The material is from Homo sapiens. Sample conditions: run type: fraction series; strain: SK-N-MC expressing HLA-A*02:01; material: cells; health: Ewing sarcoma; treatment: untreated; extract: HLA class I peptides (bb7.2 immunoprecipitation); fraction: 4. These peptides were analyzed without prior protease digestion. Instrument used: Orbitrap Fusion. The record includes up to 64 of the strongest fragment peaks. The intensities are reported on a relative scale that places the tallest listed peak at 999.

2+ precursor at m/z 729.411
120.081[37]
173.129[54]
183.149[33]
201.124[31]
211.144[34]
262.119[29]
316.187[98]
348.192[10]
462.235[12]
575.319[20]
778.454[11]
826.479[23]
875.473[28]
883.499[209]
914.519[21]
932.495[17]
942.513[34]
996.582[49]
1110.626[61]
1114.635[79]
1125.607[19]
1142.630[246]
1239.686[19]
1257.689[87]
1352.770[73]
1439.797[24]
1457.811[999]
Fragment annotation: 316.19 y3 +PLS, 826.48 y8, 883.50 y9 +G, 996.58 y10 +I, 1110.63 y11 +N, 1257.69 y12 +F, 201.12 b2 +SI, 348.19 b3 +F, 462.24 b4 +N, 575.32 b5 +I, 875.47 b8 +GSR, 932.50 b9 +G, 1142.63 b11 +PL, 1239.69 b12 +P, 1352.77 b13 +L, 1125.61 b11-NH3, 173.13 a2, 1114.64 a11, 1457.81 precursor, 183.15 PL-CO internal, 211.14 PL internal, 262.12 FN internal, 120.08 Imm-F
Proposed peptide: SIFNIGSRGPLPLS
Probability correct: 99%
Alternative assignments: none in contention
Share of listed intensity explained: 96%
Backbone bonds with an ion: 10 of 13